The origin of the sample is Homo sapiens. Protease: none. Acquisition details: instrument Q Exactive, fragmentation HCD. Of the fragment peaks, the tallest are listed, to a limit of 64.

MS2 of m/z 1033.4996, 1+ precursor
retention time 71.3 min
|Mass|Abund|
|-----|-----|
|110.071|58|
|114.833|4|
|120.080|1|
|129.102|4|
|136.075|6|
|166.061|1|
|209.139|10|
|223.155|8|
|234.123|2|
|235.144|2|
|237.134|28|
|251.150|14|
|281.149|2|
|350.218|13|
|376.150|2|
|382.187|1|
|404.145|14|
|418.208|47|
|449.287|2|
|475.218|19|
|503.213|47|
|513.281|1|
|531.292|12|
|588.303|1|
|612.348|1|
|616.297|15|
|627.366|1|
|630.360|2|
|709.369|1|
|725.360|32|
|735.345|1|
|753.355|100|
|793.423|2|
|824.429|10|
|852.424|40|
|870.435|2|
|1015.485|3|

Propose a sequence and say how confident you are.
1. [-17.0265]-QEYVLHVY: 99%

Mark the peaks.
{"753.355": "b6", "110.071": "imm H", "503.213": "b4", "418.208": "y3", "852.424": "b7", "725.360": "a6", "237.134": "internal HV", "475.218": "a4", "616.297": "b5", "404.145": "b3", "251.150": "internal LH", "350.218": "internal VLH", "531.292": "y4", "824.429": "a7", "209.139": "internal HV-CO", "223.155": "internal LH-CO", "136.075": "imm Y", "1015.485": "parent-H2O", "630.360": "y5", "281.149": "y2", "793.423": "y6", "376.150": "a3", "449.287": "internal VLHV", "588.303": "a5", "513.281": "y4-H2O", "735.345": "b6-H2O"}

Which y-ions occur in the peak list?
y2, y3, y4, y5 and y6.

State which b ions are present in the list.
b3, b4, b5, b6 and b7.

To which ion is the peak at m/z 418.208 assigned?
What appears at m/z 418.208 is y3, namely the last 3 residues (HVY), charge 1+.